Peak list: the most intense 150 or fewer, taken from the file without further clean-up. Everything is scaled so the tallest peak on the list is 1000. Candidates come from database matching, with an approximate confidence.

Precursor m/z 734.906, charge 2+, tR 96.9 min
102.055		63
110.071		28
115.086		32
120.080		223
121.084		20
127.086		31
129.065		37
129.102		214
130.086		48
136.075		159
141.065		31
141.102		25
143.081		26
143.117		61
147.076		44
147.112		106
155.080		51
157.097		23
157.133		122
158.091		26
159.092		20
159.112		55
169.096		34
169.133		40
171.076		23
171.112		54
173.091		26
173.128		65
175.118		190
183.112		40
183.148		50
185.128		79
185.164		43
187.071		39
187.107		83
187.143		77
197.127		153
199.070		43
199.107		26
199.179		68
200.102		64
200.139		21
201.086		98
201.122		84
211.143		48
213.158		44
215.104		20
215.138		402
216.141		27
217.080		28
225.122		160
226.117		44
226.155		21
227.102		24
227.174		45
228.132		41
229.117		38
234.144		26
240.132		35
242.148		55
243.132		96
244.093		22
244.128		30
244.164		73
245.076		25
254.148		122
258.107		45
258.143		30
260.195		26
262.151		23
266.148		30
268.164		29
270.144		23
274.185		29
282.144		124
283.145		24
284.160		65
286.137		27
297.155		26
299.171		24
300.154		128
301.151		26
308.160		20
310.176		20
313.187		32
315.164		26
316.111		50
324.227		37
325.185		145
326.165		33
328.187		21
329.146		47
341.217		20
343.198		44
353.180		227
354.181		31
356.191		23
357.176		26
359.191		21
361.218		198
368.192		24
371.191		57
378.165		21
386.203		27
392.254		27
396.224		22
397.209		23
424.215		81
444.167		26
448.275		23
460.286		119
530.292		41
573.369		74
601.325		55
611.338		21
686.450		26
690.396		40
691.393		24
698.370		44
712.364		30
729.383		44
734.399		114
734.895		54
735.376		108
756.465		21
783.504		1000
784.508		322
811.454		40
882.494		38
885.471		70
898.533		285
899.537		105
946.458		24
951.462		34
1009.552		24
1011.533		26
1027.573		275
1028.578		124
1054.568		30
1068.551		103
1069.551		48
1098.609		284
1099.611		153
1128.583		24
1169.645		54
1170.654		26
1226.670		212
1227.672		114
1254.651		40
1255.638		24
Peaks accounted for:
175.118 y1
274.185 y2
361.218 y3
460.286 y4
573.369 y5
686.450 y6
783.504 y7
392.254 y7^2
898.533 y8
1027.573 y9
1098.609 y10
1169.645 y11
1226.670 y12
243.132 b2
300.154 b3
371.191 b4
158.091 y1-NH3
225.122 b2-H2O
282.144 b3-H2O
353.180 b4-H2O
424.215 b5-H2O
102.055 a1
215.138 a2
343.198 a4
734.895 prec^2
115.086 internal AA-CO
129.065 internal GA
143.081 internal AA
143.117 internal LG-CO
159.112 internal VS-CO
169.096 internal VS-H2O
171.112 internal LG
173.091 internal AE-CO
183.148 internal PL-CO
185.164 internal LV-CO
187.107 internal VS
199.179 internal LL-CO
200.102 internal GAA
201.086 internal AE
211.143 internal PL
213.158 internal LV
217.080 internal ED-CO
227.174 internal LL
242.148 internal LGA
245.076 internal ED
313.187 internal LGAA
316.111 internal AED
324.227 internal PLL
329.146 internal GAAE
216.141 a2 13C
283.145 b3-H2O 13C
354.181 b4-H2O 13C
784.508 y7 13C
899.537 y8 13C
1028.578 y9 13C
1099.611 y10 13C
1170.654 y11 13C
1227.672 y12 13C
Best hit: ELGAAEDPLLVSVR (near certain)
Monoisotopic mass: 1467.7933 Da; Backbone bonds with an ion: 12 of 13; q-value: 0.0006; Order not shown by the fragments: E1-L2

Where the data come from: Enzyme used for proteolysis: trypsin. Spectra were acquired by HCD fragmentation; the instrument was Q Exactive Plus.